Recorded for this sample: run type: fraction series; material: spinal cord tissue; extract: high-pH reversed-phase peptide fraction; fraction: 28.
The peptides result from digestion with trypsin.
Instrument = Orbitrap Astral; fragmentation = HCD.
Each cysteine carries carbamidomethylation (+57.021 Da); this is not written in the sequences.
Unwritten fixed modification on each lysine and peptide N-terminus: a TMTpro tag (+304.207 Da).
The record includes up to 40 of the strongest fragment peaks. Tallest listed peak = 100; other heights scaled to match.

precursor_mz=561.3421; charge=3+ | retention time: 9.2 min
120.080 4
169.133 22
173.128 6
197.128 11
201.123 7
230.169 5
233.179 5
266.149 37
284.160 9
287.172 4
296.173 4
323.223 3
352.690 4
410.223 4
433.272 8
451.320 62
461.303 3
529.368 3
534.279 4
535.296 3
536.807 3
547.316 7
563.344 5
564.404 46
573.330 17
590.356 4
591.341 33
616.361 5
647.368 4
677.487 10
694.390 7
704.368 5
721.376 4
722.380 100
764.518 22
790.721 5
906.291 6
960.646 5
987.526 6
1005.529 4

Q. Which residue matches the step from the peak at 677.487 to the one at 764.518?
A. The peaks are 87.031 apart, matching serine (S) with residue mass 87.032.

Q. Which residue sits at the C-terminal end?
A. Lysine [K].

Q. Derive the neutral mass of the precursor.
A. The m/z less the proton mass (1.00728), all multiplied by 3, is 1681.004 Da.

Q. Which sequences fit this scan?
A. QGTMPVSLLK, probability 99%

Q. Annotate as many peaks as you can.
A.
- int. PV-CO, 169.13
- int. SL-CO, 173.13
- int. PV, 197.13
- int. SL, 201.12
- int. PVS-H2O, 266.15
- int. PVS, 284.16
- b(1), 433.27
- y(1), 451.32
- a(3), 563.34
- y(2), 564.40
- b(3)-H2O, 573.33
- b(3), 591.34
- y(3), 677.49
- a(4), 694.39
- b(4)-H2O, 704.37
- b(4), 722.38
- y(4), 764.52
- y(6), 960.65
- b(7)-H2O, 987.53
- b(7), 1005.53

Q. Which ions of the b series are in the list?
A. b1, b3, b4 and b7.

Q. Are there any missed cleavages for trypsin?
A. No missed sites.

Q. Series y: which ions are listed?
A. y1, y2, y3, y4 and y6.